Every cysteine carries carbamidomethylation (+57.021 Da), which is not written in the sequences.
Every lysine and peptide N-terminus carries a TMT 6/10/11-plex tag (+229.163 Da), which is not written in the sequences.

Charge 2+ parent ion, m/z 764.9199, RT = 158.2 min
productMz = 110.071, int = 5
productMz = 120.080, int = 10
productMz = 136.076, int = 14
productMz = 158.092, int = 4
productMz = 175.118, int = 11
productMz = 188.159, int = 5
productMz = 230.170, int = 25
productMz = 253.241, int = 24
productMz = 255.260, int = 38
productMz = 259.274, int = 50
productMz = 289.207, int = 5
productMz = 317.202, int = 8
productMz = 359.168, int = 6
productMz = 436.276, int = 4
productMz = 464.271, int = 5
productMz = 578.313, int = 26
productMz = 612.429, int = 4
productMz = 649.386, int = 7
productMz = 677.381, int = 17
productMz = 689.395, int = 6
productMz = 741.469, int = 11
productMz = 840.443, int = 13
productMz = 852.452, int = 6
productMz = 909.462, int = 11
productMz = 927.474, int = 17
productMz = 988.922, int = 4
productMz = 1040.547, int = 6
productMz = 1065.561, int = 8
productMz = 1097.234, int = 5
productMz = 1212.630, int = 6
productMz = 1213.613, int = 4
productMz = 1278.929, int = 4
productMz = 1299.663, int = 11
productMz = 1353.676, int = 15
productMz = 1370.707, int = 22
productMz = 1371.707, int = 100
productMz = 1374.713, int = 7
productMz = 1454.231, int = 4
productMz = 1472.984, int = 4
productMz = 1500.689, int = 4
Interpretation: SFNVYSIISNR 99%
PTMs: only the fixed ones
Elemental formula: C66[13C]4H110N17[15N]O20
Calculated mass: 1527.8248 Da
Bond coverage: 8 of 10
Neutral mass: 1527.825 Da
Order taken from the database: I8-N10
Assignments: 175.118 y1, 689.395 y6, 852.452 y7, 1065.561 y9, 1212.630 y10, 317.202 b1, 464.271 b2, 578.313 b3, 677.381 b4, 840.443 b5, 927.474 b6, 1040.547 b7, 158.092 y1-NH3, 359.168 y3-NH3, 909.462 b6-H2O, 289.207 a1, 436.276 a2, 649.386 a4, 120.080 immonium F, 136.076 immonium Y, 230.170 tag ion

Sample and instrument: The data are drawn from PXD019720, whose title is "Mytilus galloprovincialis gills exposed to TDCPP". Organism: Mytilus galloprovincialis. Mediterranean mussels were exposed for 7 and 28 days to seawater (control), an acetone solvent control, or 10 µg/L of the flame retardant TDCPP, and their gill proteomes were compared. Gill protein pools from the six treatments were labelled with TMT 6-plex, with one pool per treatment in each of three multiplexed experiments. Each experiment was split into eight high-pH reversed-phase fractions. Recorded for this sample: run type: fraction series; material: gills; mixed conditions: control, solvent control (acetone) and TDCPP 10 µg/L at 7 and 28 days; extract: high pH reversed-phase peptide fraction; fraction: fraction 8. Proteolytic enzyme: trypsin. The instrument in this experiment was LTQ Orbitrap Elite.